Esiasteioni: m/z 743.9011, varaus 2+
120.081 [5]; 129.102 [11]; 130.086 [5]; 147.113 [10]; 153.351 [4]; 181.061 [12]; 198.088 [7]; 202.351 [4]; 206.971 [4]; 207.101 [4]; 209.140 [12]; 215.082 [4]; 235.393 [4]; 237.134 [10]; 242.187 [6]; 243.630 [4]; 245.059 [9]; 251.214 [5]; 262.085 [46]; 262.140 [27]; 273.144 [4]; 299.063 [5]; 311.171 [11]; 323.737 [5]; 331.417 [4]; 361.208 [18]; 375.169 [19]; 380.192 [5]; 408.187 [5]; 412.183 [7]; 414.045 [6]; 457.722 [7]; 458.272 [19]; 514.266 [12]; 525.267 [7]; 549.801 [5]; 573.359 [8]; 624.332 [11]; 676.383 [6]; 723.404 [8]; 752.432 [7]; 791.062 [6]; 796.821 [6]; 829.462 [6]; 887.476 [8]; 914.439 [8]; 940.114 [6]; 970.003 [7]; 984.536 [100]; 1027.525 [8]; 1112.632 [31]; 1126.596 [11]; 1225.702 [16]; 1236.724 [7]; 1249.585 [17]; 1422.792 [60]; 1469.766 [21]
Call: NM(ox)IKPGQELVVDK, probability 99%
Modifications: oxidation on M2
Elemental formula: C64H111N17O21S
Mass error: +1.0 ppm
Intensity explained: 56%
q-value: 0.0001
Neutral mass: 1485.788 Da
Order not shown by the fragments: N1-M2, G6-E8
Annotation: 147.113 is y(1) +K; 262.140 is y(2) +D; 361.208 is y(3) +V; 573.359 is y(5) +LV; 887.476 is y(8) +GQE; 984.536 is y(9) +P; 1112.632 is y(10) +K; 262.085 is b(2) +NM(ox); 375.169 is b(3) +I; 914.439 is b(8); 457.722 is b(8)++; 1027.525 is b(9) +L; 514.266 is b(9)++; 1126.596 is b(10) +V; 129.102 is y(1)-H2O; 130.086 is y(1)-NH3; 198.088 is b(2)-CH4SO; 245.059 is b(2)-NH3; 311.171 is b(3)-CH4SO; 242.187 is int. IK; 412.183 is int. PGQE; 525.267 is int. PGQEL; 624.332 is int. PGQELV

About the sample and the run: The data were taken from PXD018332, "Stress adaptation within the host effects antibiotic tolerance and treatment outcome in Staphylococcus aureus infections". The sample comes from Staphylococcus aureus. Sample details: extract: insoluble protein fraction, trypsin digest. Proteolytic enzyme: trypsin. Instrument = Q Exactive.